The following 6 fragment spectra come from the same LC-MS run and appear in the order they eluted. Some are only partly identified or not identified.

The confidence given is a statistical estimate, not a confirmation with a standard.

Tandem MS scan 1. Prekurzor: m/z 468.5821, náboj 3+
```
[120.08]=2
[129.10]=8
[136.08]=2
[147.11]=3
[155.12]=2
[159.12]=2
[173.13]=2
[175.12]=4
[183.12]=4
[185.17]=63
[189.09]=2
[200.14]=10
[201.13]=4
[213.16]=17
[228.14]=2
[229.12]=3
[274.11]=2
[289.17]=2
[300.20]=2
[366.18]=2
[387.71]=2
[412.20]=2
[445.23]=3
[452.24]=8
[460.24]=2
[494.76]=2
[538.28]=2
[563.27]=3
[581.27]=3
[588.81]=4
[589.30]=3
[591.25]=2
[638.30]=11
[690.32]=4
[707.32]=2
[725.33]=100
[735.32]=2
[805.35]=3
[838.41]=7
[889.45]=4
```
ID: NLTSVN[+0.9840]GKVDNNK, probable
Mods: deamidation on N6; Backbone bonds with an ion: 7 of 12; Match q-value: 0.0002
Interpreted peaks: 147.11 y(1), 589.30 y(5), 387.71 y(7)^2, 889.45 y(8), 445.23 y(8)^2, 494.76 y(9)^2, 538.28 y(10)^2, 588.81 y(11)^2, 228.14 b(2), 129.10 y(1)-H2O, 200.14 a(2)

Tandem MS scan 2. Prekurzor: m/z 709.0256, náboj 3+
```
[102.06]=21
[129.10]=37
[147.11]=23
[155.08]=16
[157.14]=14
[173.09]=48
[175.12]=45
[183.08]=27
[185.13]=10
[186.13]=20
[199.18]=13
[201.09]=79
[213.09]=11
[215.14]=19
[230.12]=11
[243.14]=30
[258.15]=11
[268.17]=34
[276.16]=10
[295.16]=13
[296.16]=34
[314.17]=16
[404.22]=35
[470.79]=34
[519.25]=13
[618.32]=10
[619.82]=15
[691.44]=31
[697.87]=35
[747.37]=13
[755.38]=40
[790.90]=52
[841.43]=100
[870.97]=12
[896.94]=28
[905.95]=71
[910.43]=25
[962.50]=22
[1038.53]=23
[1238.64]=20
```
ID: EAIETADGVTVKYEVDGAEK selected as M+1, confident
Mods: none; Backbone bonds with an ion: 15 of 19; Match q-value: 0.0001
Interpreted peaks: 147.11 y(1), 276.16 y(2), 404.22 y(4), 519.25 y(5), 618.32 y(6), 747.37 y(7), 910.43 y(8), 1038.53 y(9), 1238.64 y(11), 619.82 y(11)^2, 697.87 y(13)^2, 755.38 y(14)^2, 790.90 y(15)^2, 841.43 y(16)^2, 905.95 y(17)^2, 962.50 y(18)^2, 201.09 b(2), 314.17 b(3), 129.10 y(1)-H2O, 258.15 y(2)-H2O, 896.94 y(17)-H2O^2, 183.08 b(2)-H2O, 296.16 b(3)-H2O, 102.06 a(1), 173.09 a(2), 157.14 int(AI-CO), 185.13 int(AI), 215.14 int(IE-CO), 243.14 int(IE)

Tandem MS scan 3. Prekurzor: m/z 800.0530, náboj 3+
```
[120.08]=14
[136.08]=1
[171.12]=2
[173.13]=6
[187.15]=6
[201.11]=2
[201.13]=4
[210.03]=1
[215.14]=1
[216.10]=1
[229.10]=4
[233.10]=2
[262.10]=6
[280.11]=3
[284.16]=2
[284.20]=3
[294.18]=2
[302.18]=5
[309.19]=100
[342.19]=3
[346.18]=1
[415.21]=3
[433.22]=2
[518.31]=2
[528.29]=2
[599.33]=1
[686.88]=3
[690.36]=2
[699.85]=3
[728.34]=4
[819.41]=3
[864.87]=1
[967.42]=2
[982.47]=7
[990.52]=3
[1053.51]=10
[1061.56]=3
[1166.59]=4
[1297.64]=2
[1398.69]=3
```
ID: TIPMIITNEEPNEHYM[+15.9949]TYGK selected as M+1, unlikely; or TIPM[+15.9949]IITNEEPNEHYMTYGK selected as M+1, unlikely
Interpreted peaks for the first candidate: 864.87 y(14)^2, 215.14 b(2), 294.18 b(3)-H2O, 187.15 a(2), 284.20 a(3), 136.08 immonium Y

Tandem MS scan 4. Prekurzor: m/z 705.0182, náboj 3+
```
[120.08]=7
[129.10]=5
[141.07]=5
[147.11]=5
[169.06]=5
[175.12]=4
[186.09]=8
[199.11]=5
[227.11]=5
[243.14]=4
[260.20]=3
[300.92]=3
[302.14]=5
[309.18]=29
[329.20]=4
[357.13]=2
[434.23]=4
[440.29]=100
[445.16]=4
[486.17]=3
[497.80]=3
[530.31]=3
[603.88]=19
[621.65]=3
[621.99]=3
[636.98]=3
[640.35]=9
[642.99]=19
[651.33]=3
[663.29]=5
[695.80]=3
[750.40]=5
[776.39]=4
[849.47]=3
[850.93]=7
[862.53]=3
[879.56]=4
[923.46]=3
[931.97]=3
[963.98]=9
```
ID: ANPESNDM[+15.9949]FKEFQGIQIK selected as M+1, probable
Mods: oxidation on M8; Backbone bonds with an ion: 5 of 17; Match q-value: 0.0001
Interpreted peaks: 147.11 y(1), 260.20 y(2), 750.40 y(12)^2, 850.93 y(14)^2, 963.98 y(16)^2, 642.99 y(16)^3, 186.09 b(2), 129.10 y(1)-H2O, 169.06 b(2)-NH3, 120.08 immonium F

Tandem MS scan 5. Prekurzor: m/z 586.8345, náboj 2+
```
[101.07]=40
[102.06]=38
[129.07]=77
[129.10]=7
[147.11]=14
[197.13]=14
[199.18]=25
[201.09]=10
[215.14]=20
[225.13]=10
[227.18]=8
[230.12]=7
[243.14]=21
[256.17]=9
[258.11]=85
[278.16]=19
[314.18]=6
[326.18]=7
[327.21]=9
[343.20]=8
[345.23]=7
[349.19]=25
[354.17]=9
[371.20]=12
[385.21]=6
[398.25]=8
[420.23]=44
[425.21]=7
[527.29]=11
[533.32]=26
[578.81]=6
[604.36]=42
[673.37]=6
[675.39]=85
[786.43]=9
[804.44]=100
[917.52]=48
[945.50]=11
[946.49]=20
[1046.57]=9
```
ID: none found

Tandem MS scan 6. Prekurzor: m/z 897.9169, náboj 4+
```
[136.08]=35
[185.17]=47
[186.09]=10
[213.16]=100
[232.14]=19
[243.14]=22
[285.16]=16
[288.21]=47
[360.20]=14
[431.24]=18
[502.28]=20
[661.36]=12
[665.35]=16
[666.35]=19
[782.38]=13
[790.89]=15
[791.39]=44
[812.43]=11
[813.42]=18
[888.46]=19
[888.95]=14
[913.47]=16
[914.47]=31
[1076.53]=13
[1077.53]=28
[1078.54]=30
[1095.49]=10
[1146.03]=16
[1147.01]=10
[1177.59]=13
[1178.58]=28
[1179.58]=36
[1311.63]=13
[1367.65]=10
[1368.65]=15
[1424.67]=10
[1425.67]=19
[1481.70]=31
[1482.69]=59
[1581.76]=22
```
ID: unknown

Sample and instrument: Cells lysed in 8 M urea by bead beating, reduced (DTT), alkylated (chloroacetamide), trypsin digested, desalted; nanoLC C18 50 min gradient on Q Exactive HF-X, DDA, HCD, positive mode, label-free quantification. Sample conditions: material: bacterial cells; medium: meat simulation medium; time: exponential growth phase. Peptides were produced with trypsin as the protease. Mass spectrometer: Q Exactive HF-X. Fragmentation method: HCD.